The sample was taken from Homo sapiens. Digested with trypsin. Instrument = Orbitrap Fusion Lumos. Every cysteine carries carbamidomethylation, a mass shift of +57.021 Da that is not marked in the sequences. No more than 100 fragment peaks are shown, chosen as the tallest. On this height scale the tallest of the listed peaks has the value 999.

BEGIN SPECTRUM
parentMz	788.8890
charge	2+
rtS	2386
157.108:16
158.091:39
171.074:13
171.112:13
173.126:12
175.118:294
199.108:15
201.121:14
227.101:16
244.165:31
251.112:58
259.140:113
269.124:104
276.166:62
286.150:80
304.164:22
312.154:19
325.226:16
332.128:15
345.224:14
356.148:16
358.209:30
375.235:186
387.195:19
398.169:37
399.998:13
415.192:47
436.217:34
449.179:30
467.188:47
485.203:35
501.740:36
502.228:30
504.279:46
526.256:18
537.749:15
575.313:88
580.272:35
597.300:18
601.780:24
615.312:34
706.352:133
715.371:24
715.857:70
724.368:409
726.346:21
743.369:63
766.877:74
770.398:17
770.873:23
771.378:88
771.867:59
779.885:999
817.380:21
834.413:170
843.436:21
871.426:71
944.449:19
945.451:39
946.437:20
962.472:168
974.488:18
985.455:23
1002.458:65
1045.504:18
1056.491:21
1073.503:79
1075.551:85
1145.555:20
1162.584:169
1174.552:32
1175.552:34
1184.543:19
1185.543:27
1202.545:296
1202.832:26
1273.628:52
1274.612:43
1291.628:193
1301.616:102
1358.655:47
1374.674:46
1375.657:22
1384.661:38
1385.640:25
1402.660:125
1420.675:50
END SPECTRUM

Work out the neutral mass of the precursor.
Using (m/z − 1.00728) × 2, the mass is 1575.763 Da.

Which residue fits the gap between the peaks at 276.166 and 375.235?
The interval measures 99.069 and matches valine (V), residue mass 99.068.

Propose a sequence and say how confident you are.
ERESLQQMAEVTR (confidence 0.99)

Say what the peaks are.
157.108	y1-H2O
158.091	y1-NH3
173.126	internal SL-CO
175.118	y1
201.121	internal SL
259.140	y2-NH3
269.124	b2-NH3
276.166	y2
286.150	b2
332.128	internal MAE
358.209	y3-NH3
375.235	y3
387.195	a3
398.169	b3-NH3
415.192	b3
436.217	b7²⁺
485.203	b4-NH3
501.740	b8²⁺
502.228	b4
504.279	y4
575.313	y5
597.300	b5-H2O
601.780	b10²⁺
615.312	b5
706.352	y6
715.371	y12-H2O²⁺
715.857	y12-NH3²⁺
724.368	y12²⁺
726.346	b6-NH3
743.369	b6
779.885	p-H2O²⁺
817.380	y7-NH3
834.413	y7
843.436	a7
871.426	b7
944.449	y8-H2O
945.451	y8-NH3
962.472	y8
1002.458	b8
1045.504	a9
1056.491	b9-NH3
1073.503	b9
1075.551	y9
1145.555	y10-NH3
1162.584	y10
1174.552	a10
1175.552	a10 isotope
1184.543	b10-H2O
1185.543	b10-H2O isotope
1202.545	b10
1273.628	y11-H2O
1274.612	y11-NH3
1291.628	y11
1301.616	b11
1374.674	a12
1384.661	b12-H2O
1385.640	b12-NH3
1402.660	b12

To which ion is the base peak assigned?
At m/z 779.885: p-H2O²⁺, corresponding to the whole peptide after loss of water.

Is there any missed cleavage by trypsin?
Cleavage was missed after R2, for a total of 1.